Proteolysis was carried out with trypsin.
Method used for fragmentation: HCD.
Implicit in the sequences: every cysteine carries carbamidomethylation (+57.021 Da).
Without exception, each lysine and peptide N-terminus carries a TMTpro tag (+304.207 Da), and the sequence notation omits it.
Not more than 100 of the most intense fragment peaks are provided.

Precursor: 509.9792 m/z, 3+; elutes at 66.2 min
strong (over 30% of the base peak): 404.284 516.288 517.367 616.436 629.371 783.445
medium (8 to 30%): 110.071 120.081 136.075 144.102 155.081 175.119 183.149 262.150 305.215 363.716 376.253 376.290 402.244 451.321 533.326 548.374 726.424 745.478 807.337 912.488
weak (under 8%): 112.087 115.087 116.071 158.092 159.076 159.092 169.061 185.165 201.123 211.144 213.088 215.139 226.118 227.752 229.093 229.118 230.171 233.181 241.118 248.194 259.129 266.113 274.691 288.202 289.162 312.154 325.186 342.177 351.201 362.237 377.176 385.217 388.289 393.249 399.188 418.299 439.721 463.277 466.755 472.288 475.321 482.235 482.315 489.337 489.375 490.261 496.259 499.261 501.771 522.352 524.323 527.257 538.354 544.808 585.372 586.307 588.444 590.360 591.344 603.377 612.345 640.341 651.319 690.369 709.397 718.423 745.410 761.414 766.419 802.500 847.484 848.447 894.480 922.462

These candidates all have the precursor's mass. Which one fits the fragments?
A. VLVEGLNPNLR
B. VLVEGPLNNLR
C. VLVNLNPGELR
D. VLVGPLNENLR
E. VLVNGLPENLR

Answer: B
Series b and y, matched ions: 12 for A, 14 for B, 6 for C, 7 for D and 7 for E.

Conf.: 0.99
Identified fragments: b(2) at 517.367, b(1) at 404.284, y(4) at 516.288, y(7) at 783.445, b(3) at 616.436, y(5) at 629.371, y(6) at 726.424, y(1) at 175.119, y(8) at 912.488, whole tag at 305.215, a(1) at 376.290, y(6)^2 at 363.716, b(4) at 745.478, internal GP at 155.081, internal PL-CO at 183.149, y(3) at 402.244, b(5) at 802.500, y(8)-H2O at 894.480, y(2) at 288.202, internal VE at 229.118, y(4)-NH3 at 499.261, internal VE-CO at 201.123, y(1)-NH3 at 158.092, y(6)-NH3 at 709.397, internal PL at 211.144, a(3) at 588.444, internal LNN at 342.177, internal PLN at 325.186, y(5)-NH3 at 612.345, y(7)-NH3 at 766.419, internal NN at 229.093, a(2) at 489.375, imm(R-NH3) at 112.087, y(3)-NH3 at 385.217